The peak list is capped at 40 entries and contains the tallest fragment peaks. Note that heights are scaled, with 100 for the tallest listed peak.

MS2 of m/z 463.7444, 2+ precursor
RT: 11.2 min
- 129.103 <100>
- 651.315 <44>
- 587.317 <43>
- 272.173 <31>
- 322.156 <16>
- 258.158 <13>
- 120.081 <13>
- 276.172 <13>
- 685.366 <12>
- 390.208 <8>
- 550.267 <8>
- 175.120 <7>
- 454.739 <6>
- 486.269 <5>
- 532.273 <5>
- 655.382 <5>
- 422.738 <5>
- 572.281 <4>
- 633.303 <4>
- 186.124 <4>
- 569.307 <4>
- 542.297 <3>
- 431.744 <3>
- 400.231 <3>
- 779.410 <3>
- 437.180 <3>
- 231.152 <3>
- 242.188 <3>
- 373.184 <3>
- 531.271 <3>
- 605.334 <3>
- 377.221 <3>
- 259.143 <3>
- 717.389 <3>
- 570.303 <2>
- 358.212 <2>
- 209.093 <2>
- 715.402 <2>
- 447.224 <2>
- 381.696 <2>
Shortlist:
- FKTLDM[Oxidation]R, 99%
Precursor error: +5.5 ppm | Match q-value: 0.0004 | Protein: 3-isopropylmalate dehydratase small subunit (leuD, A0A1M6IT39)
Identified fragments: 120.081 immonium F | 175.120 y1+ | 258.158 b2-H2O+ | 259.143 b2-NH3+ | 276.172 b2+ | 322.156 y2+ | 358.212 y6-CH4SO++ | 373.184 y3-CH4SO+ | 377.221 b3+ | 381.696 y6-NH3++ | 390.208 y6++ | 431.744 parent-CH4SO++ | 437.180 y3+ | 454.739 parent-H2O++ | 486.269 y4-CH4SO+ | 550.267 y4+ | 587.317 b5-H2O+ | 605.334 b5+ | 633.303 y5-H2O+ | 651.315 y5+ | 779.410 y6+

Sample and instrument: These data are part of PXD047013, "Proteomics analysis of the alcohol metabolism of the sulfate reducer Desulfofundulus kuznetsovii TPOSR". The sample analysed here came from Desulfofundulus sp. TPOSR. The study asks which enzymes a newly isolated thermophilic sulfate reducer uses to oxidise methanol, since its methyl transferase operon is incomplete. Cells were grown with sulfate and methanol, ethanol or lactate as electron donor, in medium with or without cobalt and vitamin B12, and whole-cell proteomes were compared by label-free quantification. Experimental condition: strain: TPOSR (DSM 110707); genome: GCF_011393055.1; material: cells; treatment: lactate (20 mM) as electron donor; time: mid-exponential phase. Protease: trypsin. How were the spectra acquired? On Orbitrap Exploris 480, using HCD.